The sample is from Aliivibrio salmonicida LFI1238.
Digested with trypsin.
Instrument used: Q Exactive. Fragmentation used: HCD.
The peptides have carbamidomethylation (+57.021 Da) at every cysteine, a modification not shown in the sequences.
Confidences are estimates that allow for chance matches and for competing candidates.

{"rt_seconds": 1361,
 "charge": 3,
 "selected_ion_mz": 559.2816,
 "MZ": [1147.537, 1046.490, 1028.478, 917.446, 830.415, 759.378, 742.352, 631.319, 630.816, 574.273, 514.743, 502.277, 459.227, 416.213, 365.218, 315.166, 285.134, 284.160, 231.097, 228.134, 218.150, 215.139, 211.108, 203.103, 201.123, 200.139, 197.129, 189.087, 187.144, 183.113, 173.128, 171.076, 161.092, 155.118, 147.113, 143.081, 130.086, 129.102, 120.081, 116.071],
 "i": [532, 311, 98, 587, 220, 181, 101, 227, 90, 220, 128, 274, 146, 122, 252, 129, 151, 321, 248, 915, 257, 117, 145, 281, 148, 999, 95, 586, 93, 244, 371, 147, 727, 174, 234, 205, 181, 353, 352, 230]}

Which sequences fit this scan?
TSINITESAQEHFAK - very high

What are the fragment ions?
200.139: y2-H2O; 228.134: int IN; 161.092: a2; 189.087: b2; 1147.537: y10; 129.102: y1-H2O; 120.081: immonium F; 284.160: b3-H2O; 1046.490: y9; 203.103: int TE-CO; 502.277: y4; 218.150: y2; 365.218: y3; 231.097: int TE; 183.113: y3 2+; 147.113: y1; 631.319: y5; 574.273: y10 2+; 830.415: y7; 130.086: y1-NH3; 285.134: int HF; 201.123: y2-NH3; 171.076: b2-H2O; 459.227: y8 2+; 315.166: int SIN; 514.743: y9-H2O 2+; 416.213: b4; 215.139: int IT; 197.129: int IT-H2O; 187.144: int IT-CO; 630.816: y11 2+

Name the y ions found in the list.
y1, y2, y3, y4, y5, y7, y8, y9, y10 and y11.

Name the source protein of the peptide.
Fe/S biogenesis protein NfuA (nfuA, B6ENV8), residues 2 to 16.

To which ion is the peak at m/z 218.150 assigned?
Ion: y2. m/z: 218.150. Corresponds to the last 2 residues (AK), charge 1+.